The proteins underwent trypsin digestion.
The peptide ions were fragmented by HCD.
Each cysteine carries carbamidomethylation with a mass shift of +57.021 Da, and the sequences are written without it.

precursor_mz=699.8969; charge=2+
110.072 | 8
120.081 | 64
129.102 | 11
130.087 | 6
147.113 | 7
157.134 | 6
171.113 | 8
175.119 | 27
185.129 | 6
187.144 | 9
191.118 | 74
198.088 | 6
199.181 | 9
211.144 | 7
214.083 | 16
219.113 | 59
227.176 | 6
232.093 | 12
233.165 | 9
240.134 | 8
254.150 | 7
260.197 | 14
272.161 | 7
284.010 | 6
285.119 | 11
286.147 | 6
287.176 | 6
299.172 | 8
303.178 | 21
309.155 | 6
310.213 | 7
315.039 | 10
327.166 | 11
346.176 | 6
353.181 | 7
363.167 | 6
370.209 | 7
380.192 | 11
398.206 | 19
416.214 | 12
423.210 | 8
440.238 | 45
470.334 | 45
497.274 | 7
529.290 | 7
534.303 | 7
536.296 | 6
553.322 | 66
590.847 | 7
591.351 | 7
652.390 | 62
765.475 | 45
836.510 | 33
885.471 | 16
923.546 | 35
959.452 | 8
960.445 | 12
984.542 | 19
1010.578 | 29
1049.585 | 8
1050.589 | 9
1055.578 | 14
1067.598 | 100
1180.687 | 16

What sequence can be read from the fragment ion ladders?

A precursor at m/z 699.8969 with charge 2+ means a neutral mass of 1397.779 Da.

y series, read from the C-terminus, beginning at water plus a proton (19.018):
y1 175.119: +156.101 = R
y2 303.178: +128.059 = Q
y3 440.238: +137.060 = H
y4 553.322: +113.084 = L/I
y5 652.390: +99.068 = V
y6 765.475: +113.085 = L/I
y7 836.510: +71.035 = A
y8 923.546: +87.036 = S
y9 1010.578: +87.032 = S
y10 1067.598: +57.020 = G
y11 1180.687: +113.089 = L/I
Last y ion to whole peptide (MH+): 218.10 = a mass that would fit A + F

So far the sequence reads [218.10 Da]LGSSALVLHQR, with masses in place of the unread parts. L = Leu or Ile.

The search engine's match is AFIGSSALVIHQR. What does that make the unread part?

- AF: calculated 218.106, observed 218.10
Calculated mass 1397.778 Da; observed 1397.779 Da.

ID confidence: 99%
Fragment assignments:
y10	1067.598
a2	191.118
y4	553.322
imm(F)	120.081
y5	652.390
b2	219.113
y6	765.475
y3	440.238
y8	923.546
y7	836.510
y9	1010.578
y1	175.119
y2	303.178
int. GSS-H2O	214.083
y11	1180.687
int. GSS	232.093
y10-H2O M+1	1050.589
imm(H)	110.072
y10-H2O	1049.585
y3-NH3	423.210
int. IG	171.113
y10²⁺	534.303
int. SAL	272.161
y9-NH3²⁺	497.274
int. SAL-H2O	254.150
y11²⁺ M+1	591.351
y11²⁺	590.847
int. AL	185.129
y4-NH3	536.296
int. AL-CO	157.134